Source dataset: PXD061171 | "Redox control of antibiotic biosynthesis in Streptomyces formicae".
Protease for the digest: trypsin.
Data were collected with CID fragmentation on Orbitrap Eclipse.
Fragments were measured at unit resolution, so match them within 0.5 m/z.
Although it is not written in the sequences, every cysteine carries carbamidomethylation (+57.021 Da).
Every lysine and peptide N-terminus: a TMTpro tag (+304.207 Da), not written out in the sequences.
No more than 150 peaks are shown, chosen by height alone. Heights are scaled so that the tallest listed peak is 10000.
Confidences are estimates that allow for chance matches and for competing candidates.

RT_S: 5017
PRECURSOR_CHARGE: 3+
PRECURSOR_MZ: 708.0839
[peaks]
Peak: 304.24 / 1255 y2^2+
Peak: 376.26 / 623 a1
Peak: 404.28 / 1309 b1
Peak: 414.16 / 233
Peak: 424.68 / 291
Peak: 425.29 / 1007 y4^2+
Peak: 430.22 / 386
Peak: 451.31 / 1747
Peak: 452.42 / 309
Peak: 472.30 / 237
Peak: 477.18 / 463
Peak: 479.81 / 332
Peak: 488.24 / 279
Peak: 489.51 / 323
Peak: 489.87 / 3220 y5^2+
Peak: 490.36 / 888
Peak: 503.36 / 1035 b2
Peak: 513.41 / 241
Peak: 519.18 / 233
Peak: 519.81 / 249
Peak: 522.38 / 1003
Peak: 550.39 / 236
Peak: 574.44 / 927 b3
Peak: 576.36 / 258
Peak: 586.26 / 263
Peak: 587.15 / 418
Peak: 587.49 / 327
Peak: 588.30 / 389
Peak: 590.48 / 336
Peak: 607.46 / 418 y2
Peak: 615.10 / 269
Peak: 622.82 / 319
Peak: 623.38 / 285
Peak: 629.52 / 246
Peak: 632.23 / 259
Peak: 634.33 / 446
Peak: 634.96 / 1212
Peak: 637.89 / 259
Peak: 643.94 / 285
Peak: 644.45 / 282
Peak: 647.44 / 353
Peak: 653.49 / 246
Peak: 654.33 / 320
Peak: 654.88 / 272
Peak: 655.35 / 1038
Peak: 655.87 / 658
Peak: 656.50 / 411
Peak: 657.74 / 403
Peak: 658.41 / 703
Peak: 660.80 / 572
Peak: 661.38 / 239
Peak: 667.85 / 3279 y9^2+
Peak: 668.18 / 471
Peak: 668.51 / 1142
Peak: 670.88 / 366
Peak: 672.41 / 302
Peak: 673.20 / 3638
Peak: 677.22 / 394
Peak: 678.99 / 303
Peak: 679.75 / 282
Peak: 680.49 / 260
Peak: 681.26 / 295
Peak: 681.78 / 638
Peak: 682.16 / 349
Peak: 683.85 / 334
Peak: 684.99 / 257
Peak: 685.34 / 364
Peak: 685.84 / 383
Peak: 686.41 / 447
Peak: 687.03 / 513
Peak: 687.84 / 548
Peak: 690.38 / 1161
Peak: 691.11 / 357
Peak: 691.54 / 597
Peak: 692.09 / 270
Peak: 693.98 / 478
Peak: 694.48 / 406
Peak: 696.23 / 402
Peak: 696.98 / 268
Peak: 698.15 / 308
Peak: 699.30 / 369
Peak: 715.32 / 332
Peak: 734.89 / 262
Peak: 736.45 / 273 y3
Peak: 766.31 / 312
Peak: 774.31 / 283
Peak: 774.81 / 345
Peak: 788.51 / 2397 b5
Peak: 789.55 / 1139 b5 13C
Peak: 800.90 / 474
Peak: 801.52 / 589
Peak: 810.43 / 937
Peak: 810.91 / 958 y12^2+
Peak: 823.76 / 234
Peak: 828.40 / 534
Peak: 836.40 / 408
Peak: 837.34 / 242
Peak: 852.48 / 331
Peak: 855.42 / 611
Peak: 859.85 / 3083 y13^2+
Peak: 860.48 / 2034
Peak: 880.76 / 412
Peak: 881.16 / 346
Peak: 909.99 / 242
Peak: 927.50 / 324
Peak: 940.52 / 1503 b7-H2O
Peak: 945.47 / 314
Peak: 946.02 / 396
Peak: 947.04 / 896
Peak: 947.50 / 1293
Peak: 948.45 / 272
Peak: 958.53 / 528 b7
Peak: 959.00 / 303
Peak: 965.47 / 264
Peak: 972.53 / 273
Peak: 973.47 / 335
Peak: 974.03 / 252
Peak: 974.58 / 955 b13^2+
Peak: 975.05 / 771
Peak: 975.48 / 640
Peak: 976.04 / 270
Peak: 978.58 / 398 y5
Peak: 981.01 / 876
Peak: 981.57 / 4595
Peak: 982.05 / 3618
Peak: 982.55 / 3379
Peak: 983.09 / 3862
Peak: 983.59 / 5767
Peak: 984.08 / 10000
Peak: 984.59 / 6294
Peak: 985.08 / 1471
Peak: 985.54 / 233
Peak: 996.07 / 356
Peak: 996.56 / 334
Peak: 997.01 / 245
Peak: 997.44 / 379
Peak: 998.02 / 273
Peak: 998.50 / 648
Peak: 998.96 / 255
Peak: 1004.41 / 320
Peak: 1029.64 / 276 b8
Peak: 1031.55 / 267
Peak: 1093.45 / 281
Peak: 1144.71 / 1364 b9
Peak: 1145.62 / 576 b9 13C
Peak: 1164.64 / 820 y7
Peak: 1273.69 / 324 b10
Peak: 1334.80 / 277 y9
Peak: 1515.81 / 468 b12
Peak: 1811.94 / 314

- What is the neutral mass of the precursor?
  First m/z − 1.00728, then × 3: 2121.230 Da.

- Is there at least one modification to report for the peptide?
  None.

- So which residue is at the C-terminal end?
  Arginine (R).

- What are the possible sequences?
  VVAVDAVADELEKR
Confidence in the match: almost certain
Runners-up: -

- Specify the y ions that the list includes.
  y2, y3, y4, y5, y7, y9, y12 and y13.

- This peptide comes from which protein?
  Aldehyde dehydrogenase (KY5_0939c, A0A291Q385), residues 292 to 305.

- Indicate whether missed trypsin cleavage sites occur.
  n = 1; after K13.

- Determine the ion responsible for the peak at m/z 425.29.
  Assignment for m/z 425.29: y4^2+, i.e. the last 4 residues (LEKR), charge 2+.